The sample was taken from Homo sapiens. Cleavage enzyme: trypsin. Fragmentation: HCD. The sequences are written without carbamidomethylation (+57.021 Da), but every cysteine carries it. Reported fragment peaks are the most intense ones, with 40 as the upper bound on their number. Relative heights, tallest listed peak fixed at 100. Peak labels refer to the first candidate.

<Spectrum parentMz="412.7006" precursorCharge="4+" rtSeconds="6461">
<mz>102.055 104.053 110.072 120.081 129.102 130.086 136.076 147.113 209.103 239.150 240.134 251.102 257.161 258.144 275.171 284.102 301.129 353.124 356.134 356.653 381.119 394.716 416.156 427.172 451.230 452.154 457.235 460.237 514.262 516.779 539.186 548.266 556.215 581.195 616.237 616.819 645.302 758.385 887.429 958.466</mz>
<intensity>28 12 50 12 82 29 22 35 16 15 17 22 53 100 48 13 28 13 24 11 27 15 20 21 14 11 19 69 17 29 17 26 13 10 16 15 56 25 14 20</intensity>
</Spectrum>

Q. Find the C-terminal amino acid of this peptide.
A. Lysine, i.e. K.

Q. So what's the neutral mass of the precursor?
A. By the relation M = (m/z − 1.00728) × 4, M is 1646.773 Da.

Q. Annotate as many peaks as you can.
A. 147.113 (y1 +K); 275.171 (y2 +Q); 394.716 (y6 2+); 460.237 (y7 2+ +M); 516.779 (y8 2+ +L); 616.819 (y10 2+ +AE); 457.235 (y11 3+ +H); 416.156 (b3 +DYH); 616.237 (b5 +AE); 129.102 (y1-H2O); 130.086 (y1-NH3); 257.161 (y2-H2O); 258.144 (y2-NH3); 451.230 (y7-H2O 2+); 251.102 (a2); 209.103 (int HA); 301.129 (int YH); 514.262 (int RELD); 102.055 (imm(E)); 104.053 (imm(M)); 110.072 (imm(H)); 136.076 (imm(Y))

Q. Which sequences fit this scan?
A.
#1 DYHAELMRELDQK, 99%

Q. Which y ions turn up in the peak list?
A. y1, y2, y6, y7, y8, y10 and y11.

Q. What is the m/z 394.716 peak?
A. That peak, m/z 394.716, is y6 2+: the last 6 residues (RELDQK), charge 2+.

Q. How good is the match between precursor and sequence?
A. +0.6 ppm, based on a calculated m/z of 412.7003.